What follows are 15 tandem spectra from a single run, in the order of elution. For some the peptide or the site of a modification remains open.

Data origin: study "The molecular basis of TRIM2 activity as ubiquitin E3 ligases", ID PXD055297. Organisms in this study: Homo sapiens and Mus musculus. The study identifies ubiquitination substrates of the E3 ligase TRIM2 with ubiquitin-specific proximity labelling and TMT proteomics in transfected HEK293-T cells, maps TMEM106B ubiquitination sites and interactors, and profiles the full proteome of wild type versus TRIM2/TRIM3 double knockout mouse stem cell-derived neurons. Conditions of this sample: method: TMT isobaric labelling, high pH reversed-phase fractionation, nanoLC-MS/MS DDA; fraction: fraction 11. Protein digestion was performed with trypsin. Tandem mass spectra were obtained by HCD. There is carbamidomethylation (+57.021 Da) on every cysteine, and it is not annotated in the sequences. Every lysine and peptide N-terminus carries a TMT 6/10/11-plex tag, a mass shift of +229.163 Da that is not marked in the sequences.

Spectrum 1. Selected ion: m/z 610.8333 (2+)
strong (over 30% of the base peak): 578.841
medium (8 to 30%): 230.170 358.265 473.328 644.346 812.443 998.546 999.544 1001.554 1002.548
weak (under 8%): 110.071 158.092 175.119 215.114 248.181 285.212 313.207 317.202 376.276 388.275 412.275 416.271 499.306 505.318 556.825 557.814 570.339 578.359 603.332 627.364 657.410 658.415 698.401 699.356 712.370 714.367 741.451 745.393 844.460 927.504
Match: M[Oxidation]VTGGANLGR (prob. 0.85)
Interpreted peaks:
mz,ion
158.09,y1-17
175.12,y1
215.11,y2-17
230.17,cleaved tag
412.28,b2-64
627.36,b5-64
644.35,y7
698.40,b6-64
745.39,y8
812.44,b7-64
844.46,y9

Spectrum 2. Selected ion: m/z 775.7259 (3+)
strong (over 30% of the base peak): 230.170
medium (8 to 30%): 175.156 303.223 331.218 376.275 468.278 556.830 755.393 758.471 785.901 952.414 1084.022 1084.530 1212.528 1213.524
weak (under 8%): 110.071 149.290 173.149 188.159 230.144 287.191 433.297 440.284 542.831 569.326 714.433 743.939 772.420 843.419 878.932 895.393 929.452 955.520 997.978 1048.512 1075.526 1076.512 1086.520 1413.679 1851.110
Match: THTGEKPYTCLECNR as its M+1 isotope (prob. 0.99)
Interpreted peaks:
mz,ion
110.07,immonium H
230.17,cleaved tag
303.22,a1
331.22,b1
440.28,a2
468.28,b2
556.83,b6^2+
569.33,b3
755.39,b5
952.41,y7
1075.53,b14^2+
1212.53,y9
1213.52,y9 isotope

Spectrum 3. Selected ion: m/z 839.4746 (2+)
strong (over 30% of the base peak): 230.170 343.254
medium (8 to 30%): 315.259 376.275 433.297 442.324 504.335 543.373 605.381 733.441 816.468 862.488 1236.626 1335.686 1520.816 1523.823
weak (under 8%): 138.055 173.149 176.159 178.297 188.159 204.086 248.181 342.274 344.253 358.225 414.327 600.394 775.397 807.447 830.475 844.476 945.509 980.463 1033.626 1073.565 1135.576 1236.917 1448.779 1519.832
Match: IVTGTDEQTQK (prob. 0.99)
Interpreted peaks:
mz,ion
230.17,cleaved tag
315.26,a1
343.25,b1
376.28,y1
414.33,a2
442.32,b2
504.34,y2
543.37,b3
600.39,b4
605.38,y3
733.44,y4
816.47,b6
830.48,p-18^2+
844.48,y5-18
862.49,y5
945.51,b7
1073.57,b8
1135.58,y8
1236.63,y9
1335.69,y10

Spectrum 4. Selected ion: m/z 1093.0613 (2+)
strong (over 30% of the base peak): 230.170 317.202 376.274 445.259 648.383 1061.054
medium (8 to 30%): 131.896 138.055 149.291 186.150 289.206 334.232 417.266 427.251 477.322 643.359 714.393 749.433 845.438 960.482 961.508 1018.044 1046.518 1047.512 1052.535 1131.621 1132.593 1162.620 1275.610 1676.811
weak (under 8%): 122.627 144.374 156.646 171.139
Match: SQPTAMNSIM[Oxidation]ETGNTK as its M+1 isotope (prob. 0.99)
Interpreted peaks:
mz,ion
230.17,cleaved tag
289.21,a1
317.20,b1
376.27,y1
417.27,a2
427.25,b2-18
445.26,b2
477.32,y2
643.36,b4
648.38,y4
714.39,b5
749.43,y5
845.44,b6
961.51,y7-64
1046.52,b8
1047.51,b8 isotope

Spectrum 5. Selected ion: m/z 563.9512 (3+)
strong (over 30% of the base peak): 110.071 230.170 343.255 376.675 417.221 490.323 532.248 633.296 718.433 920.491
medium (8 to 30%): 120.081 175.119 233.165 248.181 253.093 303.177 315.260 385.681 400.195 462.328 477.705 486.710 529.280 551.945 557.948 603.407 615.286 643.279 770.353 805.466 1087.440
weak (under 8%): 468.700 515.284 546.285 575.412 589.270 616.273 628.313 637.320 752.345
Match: IFIDSDHTDNQR (prob. 0.99)
Interpreted peaks:
mz,ion
110.07,immonium H
120.08,immonium F
175.12,y1
230.17,cleaved tag
253.09,internal-DH
303.18,y2
315.26,a1
343.26,b1
376.68,y6-18^2+
385.68,y6^2+
400.20,y3-17
417.22,y3
462.33,a2
477.71,y8-18^2+
486.71,y8^2+
490.32,b2
529.28,b7^2+
532.25,y4
557.95,p-18^3+
575.41,a3
603.41,b3
615.29,y5-18
616.27,y5-17
628.31,b9-18^2+
633.30,y5
637.32,b9^2+
718.43,b4
752.35,y6-18
770.35,y6
805.47,b5
920.49,b6
1087.44,y9

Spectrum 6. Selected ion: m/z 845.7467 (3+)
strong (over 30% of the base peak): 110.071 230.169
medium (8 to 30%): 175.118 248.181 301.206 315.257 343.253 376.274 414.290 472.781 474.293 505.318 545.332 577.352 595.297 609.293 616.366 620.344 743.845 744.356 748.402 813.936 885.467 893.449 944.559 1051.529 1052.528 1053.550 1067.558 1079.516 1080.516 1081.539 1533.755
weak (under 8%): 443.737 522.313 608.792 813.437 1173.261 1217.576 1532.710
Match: LAYSNDGEHWM[Oxidation]VHQDEK as its M+2 isotope (prob. 0.95); alternatively LAYSNDGEHW[Oxidation]MVHQDEK as its M+2 isotope (prob. 0.05)
Interpreted peaks under the best match:
mz,ion
110.07,immonium H
230.17,cleaved tag
315.26,a1
343.25,b1
376.27,y1
414.29,b2
505.32,y2
577.35,b3
608.79,b9^2+
609.29,b9^2+ isotope
620.34,y3
748.40,y4
885.47,y5
893.45,b6
1051.53,a8
1052.53,a8 isotope
1067.56,y7-64
1079.52,b8
1080.52,b8 isotope

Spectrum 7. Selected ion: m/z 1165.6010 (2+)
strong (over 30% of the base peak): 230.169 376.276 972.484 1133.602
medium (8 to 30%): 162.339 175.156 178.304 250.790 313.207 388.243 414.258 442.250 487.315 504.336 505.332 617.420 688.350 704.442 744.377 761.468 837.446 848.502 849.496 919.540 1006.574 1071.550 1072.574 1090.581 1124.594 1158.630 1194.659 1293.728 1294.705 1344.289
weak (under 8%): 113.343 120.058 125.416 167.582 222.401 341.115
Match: M[Oxidation]EGTSGLDVSTSASGSLQK as its M+1 isotope (prob. 0.99)
Interpreted peaks:
mz,ion
230.17,cleaved tag
376.28,y1
442.25,b2-64
487.32,y2-17
504.34,y2
617.42,y3
704.44,y4
744.38,b6-64
761.47,y5
848.50,y6
919.54,y7
972.48,b8-64
1006.57,y8
1071.55,b9-64
1090.58,y9-17
1194.66,y10
1293.73,y11

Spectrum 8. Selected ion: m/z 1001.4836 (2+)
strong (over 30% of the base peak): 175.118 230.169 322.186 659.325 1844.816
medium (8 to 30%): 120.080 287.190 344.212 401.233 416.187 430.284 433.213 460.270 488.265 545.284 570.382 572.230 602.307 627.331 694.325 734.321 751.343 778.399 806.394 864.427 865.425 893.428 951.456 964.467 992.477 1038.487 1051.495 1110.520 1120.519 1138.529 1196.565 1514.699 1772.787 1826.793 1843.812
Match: GGGSGGGFSASSLGGGFGGGSR (prob. 0.99)
Interpreted peaks:
mz,ion
120.08,immonium F
175.12,y1
230.17,cleaved tag
287.19,b1
344.21,b2
401.23,b3
416.19,y5-17
433.21,y5
460.27,a4
488.27,b4
545.28,b5
602.31,b6
659.33,b7
694.33,y8
734.32,y9-17
751.34,y9
778.40,a8
806.39,b8
864.43,y10
893.43,b9
951.46,y11
964.47,b10
992.48,p-18^2+
1038.49,y12
1051.50,b11
1120.52,b12-18
1138.53,b12
1196.57,y14
1514.70,y18

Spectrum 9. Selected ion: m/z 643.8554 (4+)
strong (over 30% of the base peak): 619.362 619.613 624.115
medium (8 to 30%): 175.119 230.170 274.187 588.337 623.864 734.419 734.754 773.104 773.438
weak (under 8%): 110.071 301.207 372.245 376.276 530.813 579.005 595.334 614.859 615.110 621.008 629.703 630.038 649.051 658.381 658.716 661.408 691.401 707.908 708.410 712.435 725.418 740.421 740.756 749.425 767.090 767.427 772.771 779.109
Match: no reliable match

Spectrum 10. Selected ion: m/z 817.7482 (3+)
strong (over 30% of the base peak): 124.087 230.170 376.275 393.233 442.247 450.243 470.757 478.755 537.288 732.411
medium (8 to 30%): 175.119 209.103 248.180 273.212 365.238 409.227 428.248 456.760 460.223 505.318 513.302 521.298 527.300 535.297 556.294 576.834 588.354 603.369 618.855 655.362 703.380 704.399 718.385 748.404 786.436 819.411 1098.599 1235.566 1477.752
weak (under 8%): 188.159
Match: YPIEHGIITNW[Oxidation]DDM[Oxidation]EK (prob. 0.35)
Interpreted peaks:
mz,ion
230.17,cleaved tag
365.24,a1
376.28,y1
393.23,b1
505.32,y2
576.83,b8^2+
588.35,y3-64
603.37,b3
703.38,y4-64
732.41,b4
1235.57,y8-64

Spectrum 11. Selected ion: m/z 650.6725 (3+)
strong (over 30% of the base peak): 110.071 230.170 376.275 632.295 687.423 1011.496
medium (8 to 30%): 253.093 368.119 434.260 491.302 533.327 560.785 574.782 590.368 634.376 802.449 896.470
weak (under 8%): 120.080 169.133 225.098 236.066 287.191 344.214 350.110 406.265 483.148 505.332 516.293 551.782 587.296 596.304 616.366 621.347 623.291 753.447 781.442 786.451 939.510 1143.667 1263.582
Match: GFVTFDDHDPVDK (prob. 0.99)
Interpreted peaks:
mz,ion
110.07,immonium H
120.08,immonium F
225.10,internal-DH-28
230.17,cleaved tag
253.09,internal-DH
287.19,b1
344.21,y4^2+
368.12,internal-DDH
376.28,y1
406.27,a2
434.26,b2
483.15,internal-DDHD
491.30,y2
505.33,a3
533.33,b3
574.78,b8^2+
590.37,y3
616.37,b4-18
623.29,b9-18^2+
632.30,b9^2+
634.38,b4
687.42,y4
753.45,a5
781.44,b5
802.45,y5
896.47,b6
939.51,y6
1011.50,b7
1263.58,b9

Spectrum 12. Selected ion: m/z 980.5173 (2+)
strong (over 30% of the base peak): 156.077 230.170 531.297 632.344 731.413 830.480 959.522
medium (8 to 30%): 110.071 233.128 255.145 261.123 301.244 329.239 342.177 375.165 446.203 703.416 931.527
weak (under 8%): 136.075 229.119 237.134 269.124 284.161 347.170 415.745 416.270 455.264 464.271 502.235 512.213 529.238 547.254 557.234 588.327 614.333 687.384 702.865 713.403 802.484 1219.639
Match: VSDTVVEPYNATLSVH (prob. 0.99)
Interpreted peaks:
mz,ion
110.07,immonium H
136.08,immonium Y
156.08,y1
229.12,internal-VE
230.17,cleaved tag
233.13,internal-PY-28
237.13,y2-18
255.15,y2
261.12,internal-PY
301.24,a1
329.24,b1
342.18,y3
375.17,internal-PYN
416.27,b2
446.20,internal-PYNA
455.26,y4
531.30,b3
547.25,internal-PYNAT
614.33,b4-18
632.34,b4
703.42,a5
713.40,b5-18
731.41,b5
802.48,a6
830.48,b6
931.53,a7
959.52,b7
1219.64,b9

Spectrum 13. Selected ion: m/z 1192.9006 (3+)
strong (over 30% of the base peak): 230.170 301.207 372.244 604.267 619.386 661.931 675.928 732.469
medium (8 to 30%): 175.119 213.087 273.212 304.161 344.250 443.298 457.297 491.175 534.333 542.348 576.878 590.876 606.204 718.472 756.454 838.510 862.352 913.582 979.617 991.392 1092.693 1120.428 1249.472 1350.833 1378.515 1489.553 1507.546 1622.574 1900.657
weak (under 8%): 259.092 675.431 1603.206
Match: AAPSKPGLGLLPDYDDEEEEEEEGGGEER as its M+1 isotope (prob. 0.99)
Interpreted peaks:
mz,ion
175.12,y1
213.09,internal-PD
230.17,cleaved tag
259.09,internal-EE
273.21,a1
301.21,b1
304.16,y2
344.25,a2
372.24,b2
457.30,b5^2+
491.18,internal-PDYD
534.33,b7^2+
542.35,internal-PSK
590.88,b8^2+
604.27,y6
606.20,internal-PDYDD
619.39,b9^2+
675.93,b10^2+
732.47,b11^2+
838.51,b13^2+
862.35,y8
913.58,b5
991.39,y9
1120.43,y10
1249.47,y11
1350.83,b10
1378.52,y12
1489.55,y13-18
1507.55,y13
1622.57,y14
1900.66,y16

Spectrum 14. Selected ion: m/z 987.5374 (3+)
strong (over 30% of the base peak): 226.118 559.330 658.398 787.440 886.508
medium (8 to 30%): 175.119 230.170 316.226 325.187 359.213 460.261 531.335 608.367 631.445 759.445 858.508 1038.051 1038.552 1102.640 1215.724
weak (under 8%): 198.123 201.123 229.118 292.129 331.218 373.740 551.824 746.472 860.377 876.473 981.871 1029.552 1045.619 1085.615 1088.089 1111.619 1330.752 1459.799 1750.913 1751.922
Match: ETVVEVPQVTW[Trp->Kynurenin]EDIGGLEDVKR (prob. 0.85)
Interpreted peaks:
mz,ion
175.12,y1
198.12,internal-PQ-28
201.12,internal-TV
226.12,internal-PQ
229.12,internal-VE
230.17,cleaved tag
292.13,internal-TW[Trp->Kynurenin]
316.23,y3^2+
325.19,internal-VPQ
331.22,a1
359.21,b1
373.74,y4^2+
460.26,b2
531.34,a3
551.82,y8^2+
559.33,b3
608.37,y9^2+
631.45,y3
658.40,b4
746.47,y4
759.45,a5
787.44,b5
858.51,a6
886.51,b6
981.87,p-17^3+
1038.05,y16^2+
1038.55,y16^2+ isotope
1045.62,y7
1085.62,y8-17
1102.64,y8
1111.62,b8
1215.72,y9
1330.75,y10
1459.80,y11
1750.91,y13
1751.92,y13 isotope

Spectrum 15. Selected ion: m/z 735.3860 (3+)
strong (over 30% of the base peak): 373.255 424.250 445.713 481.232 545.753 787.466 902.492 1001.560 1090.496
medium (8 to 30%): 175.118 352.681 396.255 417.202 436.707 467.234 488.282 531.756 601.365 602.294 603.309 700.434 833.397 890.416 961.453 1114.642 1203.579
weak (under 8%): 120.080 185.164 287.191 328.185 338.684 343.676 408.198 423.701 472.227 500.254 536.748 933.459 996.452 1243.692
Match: GH[Oxidation]YTEGAELVDSVLDVVR (prob. 0.35)
Interpreted peaks:
mz,ion
175.12,y1
287.19,b1
328.19,internal-LVD
343.68,b4-18^2+
352.68,b4^2+
373.26,y3
408.20,b5-18^2+
417.20,b5^2+
436.71,b6-18^2+
445.71,b6^2+
472.23,b7-18^2+
481.23,b7^2+
488.28,y4
536.75,b8-18^2+
545.75,b8^2+
601.37,y5
602.29,b9^2+
603.31,b3
700.43,y6
787.47,y7
833.40,b5
890.42,b6
902.49,y8
933.46,a7
961.45,b7
1001.56,y9
1090.50,b8
1114.64,y10
1203.58,b9
1243.69,y11